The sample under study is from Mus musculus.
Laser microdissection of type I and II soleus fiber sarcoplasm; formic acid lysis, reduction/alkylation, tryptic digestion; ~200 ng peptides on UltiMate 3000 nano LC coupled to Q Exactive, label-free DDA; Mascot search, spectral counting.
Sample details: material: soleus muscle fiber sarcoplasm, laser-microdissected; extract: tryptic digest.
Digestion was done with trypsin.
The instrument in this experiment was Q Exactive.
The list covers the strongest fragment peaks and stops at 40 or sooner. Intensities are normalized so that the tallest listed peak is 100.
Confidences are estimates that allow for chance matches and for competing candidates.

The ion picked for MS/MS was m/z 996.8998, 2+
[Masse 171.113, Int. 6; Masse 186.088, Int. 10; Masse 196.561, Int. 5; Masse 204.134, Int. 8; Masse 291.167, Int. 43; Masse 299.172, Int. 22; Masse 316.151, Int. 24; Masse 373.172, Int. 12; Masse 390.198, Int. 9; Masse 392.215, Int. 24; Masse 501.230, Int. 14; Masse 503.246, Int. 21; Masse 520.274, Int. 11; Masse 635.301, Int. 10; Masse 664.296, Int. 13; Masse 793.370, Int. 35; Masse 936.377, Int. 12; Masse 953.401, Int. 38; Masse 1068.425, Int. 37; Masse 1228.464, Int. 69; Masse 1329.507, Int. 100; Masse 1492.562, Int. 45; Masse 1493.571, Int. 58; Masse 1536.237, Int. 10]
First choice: SDIGQYTC[Carbamidomethyl]DC[Carbamidomethyl]GTDQTSGK (very strong)
Formula: C77H121N23O35S2
Calculated monoisotopic mass: 1991.7837 Da
Precursor error: +0.7 ppm
Share of listed intensity explained: 96%
From protein: Titin (Ttn, A2ASS6)
Residues: 13871-13888
Organism: Mus musculus
Precursor neutral mass: 1991.785 Da
Matched peaks: 204.134 [y2]; 291.167 [y3]; 392.215 [y4]; 520.274 [y5]; 635.301 [y6]; 793.370 [y8]; 953.401 [y9]; 1068.425 [y10]; 1228.464 [y11]; 1329.507 [y12]; 1492.562 [y13]; 316.151 [b3]; 373.172 [b4]; 501.230 [b5]; 664.296 [b6]; 503.246 [y5-NH3]; 936.377 [y9-NH3]; 171.113 [internal IG]; 186.088 [internal GQ]; 299.172 [internal IGQ]; 1493.571 [y13 iso1]